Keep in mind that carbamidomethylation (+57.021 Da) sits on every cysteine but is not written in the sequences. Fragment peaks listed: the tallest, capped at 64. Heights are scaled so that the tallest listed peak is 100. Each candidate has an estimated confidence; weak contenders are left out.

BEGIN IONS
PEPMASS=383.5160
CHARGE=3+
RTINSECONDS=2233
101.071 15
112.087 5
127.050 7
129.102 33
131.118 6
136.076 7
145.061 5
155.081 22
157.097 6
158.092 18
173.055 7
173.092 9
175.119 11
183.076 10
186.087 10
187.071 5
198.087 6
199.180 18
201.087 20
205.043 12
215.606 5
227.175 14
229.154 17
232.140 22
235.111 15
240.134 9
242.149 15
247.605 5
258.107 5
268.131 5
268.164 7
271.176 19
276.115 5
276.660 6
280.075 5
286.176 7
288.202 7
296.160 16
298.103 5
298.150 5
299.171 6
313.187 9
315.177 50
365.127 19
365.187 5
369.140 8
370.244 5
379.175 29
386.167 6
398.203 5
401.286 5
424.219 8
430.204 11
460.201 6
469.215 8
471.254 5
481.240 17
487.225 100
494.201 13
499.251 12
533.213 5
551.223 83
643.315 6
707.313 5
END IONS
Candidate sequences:
  EALQGVGDM[Oxidation]GR (0.99)
Molecular formula: C45H77N15O18S
Calculated monoisotopic mass: 1147.5292 Da
Bond coverage: 8 of 10
Neutral mass: 1147.526 Da
Peak annotations: 101.071 Imm-Q; 112.087 Imm-R-NH3; 158.092 y1-NH3; 173.092 a2; 175.119 y1; 183.076 b2-H2O; 201.087 b2; 215.606 y4-CH4SO 2+; 232.140 y2; 247.605 y4 2+; 276.115 y5 2+; 286.176 a3; 296.160 b3-H2O; 299.171 int(LQG); 313.187 int(ALQ); 315.177 y3-CH4SO; 379.175 y3; 424.219 b4-H2O; 430.204 y4-CH4SO; 471.254 a5; 481.240 b5-H2O; 487.225 y5-CH4SO; 494.201 y4; 499.251 b5; 533.213 y5-H2O; 551.223 y5; 643.315 y7-CH4SO; 707.313 y7

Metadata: Species: Homo sapiens. Sample details: extract: depleted plasma, basic reversed-phase peptide fraction; fraction: 1. Digest: trypsin. The technique used to fragment the peptides was HCD.